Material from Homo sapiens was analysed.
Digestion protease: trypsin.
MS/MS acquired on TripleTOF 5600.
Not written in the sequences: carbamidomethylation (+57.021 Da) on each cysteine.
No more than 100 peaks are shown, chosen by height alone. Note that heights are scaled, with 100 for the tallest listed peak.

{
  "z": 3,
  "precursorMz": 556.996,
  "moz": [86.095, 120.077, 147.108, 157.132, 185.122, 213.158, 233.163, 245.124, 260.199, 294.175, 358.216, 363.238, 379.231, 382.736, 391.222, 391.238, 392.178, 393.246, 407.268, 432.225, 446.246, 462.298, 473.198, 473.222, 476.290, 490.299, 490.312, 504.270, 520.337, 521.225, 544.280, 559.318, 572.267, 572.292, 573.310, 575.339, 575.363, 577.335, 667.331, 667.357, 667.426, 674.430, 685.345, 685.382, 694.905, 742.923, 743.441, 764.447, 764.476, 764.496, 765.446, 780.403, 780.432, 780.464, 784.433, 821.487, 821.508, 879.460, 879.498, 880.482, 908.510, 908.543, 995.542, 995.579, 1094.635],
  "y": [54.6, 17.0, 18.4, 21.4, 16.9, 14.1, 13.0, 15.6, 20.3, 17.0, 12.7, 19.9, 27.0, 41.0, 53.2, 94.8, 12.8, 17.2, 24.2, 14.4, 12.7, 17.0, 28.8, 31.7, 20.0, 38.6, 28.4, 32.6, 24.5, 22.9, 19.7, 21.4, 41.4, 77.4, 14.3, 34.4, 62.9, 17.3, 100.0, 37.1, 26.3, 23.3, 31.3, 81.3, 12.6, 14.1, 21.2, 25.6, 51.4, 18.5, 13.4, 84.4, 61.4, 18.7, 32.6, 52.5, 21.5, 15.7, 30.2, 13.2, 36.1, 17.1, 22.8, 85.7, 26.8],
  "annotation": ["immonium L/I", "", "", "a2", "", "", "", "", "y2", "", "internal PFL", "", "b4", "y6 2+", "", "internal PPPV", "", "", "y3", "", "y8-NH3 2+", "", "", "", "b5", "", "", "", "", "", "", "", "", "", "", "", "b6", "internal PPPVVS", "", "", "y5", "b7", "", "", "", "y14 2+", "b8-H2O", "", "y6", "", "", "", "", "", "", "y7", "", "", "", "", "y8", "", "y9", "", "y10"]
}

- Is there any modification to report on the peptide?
  Negative.

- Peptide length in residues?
  16 residues.

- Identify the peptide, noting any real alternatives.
  IAPPPVVSSGPFLFIK [99%]

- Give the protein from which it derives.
  Neuropilin-1 (NRP1, O14786), residues 107 to 122.